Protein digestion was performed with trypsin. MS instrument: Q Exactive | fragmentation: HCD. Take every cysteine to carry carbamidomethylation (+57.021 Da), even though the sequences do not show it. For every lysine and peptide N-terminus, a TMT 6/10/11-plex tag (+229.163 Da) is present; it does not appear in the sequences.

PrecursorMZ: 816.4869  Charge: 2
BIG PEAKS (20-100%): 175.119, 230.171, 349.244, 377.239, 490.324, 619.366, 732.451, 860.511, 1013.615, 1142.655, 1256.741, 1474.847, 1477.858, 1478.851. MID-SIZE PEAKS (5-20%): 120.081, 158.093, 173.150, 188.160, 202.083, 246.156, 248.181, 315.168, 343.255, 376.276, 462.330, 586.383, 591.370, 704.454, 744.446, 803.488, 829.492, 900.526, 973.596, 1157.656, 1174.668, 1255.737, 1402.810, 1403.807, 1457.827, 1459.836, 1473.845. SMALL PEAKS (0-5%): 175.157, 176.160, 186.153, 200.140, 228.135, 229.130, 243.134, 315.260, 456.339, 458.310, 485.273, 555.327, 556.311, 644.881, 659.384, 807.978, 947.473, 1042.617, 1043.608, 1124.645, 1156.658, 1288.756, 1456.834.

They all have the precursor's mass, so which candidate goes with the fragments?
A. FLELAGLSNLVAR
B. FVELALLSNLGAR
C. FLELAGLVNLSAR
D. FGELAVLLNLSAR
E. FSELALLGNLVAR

Option A, FLELAGLSNLVAR. Looking at matched b and y ions, we get 17 for A, 5 for B, 15 for C, 4 for D and 6 for E.

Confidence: 99%
Peak assignments:
- y1, 175.119
- y2, 246.156
- y4, 458.310
- y6, 659.384
- y8, 829.492
- y9, 900.526
- y10, 1013.615
- y11, 1142.655
- y12, 1255.737
- b1, 377.239
- b2, 490.324
- b3, 619.366
- b4, 732.451
- b5, 803.488
- b6, 860.511
- b7, 973.596
- b9, 1174.668
- y1-17, 158.093
- y2-17, 229.130
- y5-17, 555.327
- y11-18, 1124.645
- b8-18, 1042.617
- b9-18, 1156.658
- a1, 349.244
- a2, 462.330
- a3, 591.370
- a4, 704.454
- precursor-17^2, 807.978
- int. NL-28, 200.140
- int. SN, 202.083
- int. NL, 228.135
- int. LE, 243.134
- int. LSN, 315.168
- F immonium, 120.081
- cleaved tag, 230.171
- b9-18 iso1, 1157.656
- y12 iso1, 1256.741